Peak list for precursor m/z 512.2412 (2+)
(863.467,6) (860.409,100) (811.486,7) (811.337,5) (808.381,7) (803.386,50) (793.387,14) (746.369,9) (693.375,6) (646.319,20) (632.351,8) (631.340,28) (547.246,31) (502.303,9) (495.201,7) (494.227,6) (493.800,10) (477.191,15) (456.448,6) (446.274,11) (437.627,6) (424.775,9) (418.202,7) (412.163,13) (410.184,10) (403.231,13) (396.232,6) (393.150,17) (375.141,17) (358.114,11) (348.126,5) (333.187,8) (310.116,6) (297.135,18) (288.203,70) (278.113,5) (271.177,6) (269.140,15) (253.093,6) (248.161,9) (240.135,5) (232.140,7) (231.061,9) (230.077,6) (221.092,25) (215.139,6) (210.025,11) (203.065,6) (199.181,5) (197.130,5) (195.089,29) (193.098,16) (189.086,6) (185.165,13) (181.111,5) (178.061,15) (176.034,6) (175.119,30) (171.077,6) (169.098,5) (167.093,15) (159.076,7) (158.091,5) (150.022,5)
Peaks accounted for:
* 175.119 = y1
* 288.203 = y2
* 403.231 = y3
* 502.303 = y4
* 631.340 = y5
* 746.369 = y6
* 803.386 = y7
* 860.409 = y8
* 221.092 = b2
* 278.113 = b3
* 158.091 = y1-17
* 271.177 = y2-17
* 193.098 = a2
* 230.077 = internal-GGD
Peptide candidates:
1) YGGDEVDLR, 99%
PTMs: none
Molecular formula: C43H66N12O17
Calculated monoisotopic mass: 1022.4669 Da
Explained intensity: 44%
Bond coverage: 8 of 8
Residues whose order the peaks leave open: none

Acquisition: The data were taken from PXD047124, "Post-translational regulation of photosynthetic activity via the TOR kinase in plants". The sample was obtained from Nicotiana benthamiana. The sample: material: leaf; treatment: biotin labelling; time: 30 min; extract: streptavidin enrichment of biotinylated proteins. Proteins were proteolysed with trypsin. Instrument: Q Exactive (fragmentation by HCD).